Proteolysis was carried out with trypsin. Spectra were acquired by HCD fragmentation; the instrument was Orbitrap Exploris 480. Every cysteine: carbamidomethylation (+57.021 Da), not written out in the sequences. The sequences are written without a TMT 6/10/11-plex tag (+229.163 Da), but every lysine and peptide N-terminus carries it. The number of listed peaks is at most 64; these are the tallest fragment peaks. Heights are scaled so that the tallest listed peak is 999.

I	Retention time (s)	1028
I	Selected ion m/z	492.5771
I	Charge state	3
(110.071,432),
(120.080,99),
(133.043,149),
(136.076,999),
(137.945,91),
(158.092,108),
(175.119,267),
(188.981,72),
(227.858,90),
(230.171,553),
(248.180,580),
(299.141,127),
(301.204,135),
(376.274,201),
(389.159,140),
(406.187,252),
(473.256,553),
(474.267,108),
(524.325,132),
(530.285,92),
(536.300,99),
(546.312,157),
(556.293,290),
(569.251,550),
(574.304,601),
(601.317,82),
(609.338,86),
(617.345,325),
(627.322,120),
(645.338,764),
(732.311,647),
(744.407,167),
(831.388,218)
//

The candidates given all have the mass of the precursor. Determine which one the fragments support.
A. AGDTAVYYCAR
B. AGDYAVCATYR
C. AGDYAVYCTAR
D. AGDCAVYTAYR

Answer: A
The counts of b and y ions that match are 10 for A, 3 for B, 3 for C and 3 for D.

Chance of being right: 99%
Ions assigned: imm Y = 136.076 | b5 = 645.338 | y5 = 732.311 | b4 = 574.304 | whole tag = 230.171 | b3 = 473.256 | y4 = 569.251 | a5 = 617.345 | b4-H2O = 556.293 | y1 = 175.119 | y3 = 406.187 | y6 = 831.388 | b6 = 744.407 | a4 = 546.312 | imm C(cam) = 133.043 | y3-NH3 = 389.159 | b1 = 301.204 | b5-H2O = 627.322 | y1-NH3 = 158.092